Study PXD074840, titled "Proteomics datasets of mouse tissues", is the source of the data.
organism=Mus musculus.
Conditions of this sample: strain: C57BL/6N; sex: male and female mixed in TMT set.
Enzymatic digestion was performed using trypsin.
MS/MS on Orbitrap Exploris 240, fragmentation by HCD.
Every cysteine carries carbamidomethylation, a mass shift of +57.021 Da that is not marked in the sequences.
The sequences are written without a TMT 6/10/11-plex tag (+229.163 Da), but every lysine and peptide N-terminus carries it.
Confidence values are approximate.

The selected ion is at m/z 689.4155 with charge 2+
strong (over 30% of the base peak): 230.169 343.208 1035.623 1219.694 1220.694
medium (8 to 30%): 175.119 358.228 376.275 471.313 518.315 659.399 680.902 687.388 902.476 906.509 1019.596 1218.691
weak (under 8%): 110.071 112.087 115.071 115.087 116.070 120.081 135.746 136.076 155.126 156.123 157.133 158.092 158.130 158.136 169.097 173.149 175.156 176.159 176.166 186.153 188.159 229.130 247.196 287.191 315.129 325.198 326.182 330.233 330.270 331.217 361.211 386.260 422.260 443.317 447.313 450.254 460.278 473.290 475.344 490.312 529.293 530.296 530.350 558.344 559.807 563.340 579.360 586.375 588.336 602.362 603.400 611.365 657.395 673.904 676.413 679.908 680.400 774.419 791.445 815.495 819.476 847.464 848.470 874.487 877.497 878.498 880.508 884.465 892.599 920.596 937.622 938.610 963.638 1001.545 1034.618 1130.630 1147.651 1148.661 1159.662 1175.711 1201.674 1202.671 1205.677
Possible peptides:
- GYLKDPAR, confident
Mods: only the fixed ones | Molecular formula: C57[13C]8H106N14[15N]2O16 | Theoretical neutral mass: 1376.8182 Da | Precursor mass error: -1.3 ppm | Neutral mass: 1376.816 Da
What each peak is: imm R-NH3 = 112.087; imm Y = 136.076; y1-NH3 = 158.092; y1 = 175.119; y2-NH3 = 229.130; cleaved tag = 230.169; b1 = 287.191; y3-H2O = 325.198; y3-NH3 = 326.182; y3 = 343.208; a2 = 422.260; b2 = 450.254; b5 2+ = 518.315; b3 = 563.340; int. LKD = 586.375; b7 2+ = 602.362; p-NH3 2+ = 680.902; y5 = 815.495; a4 = 892.599; b4 = 920.596; b5 = 1035.623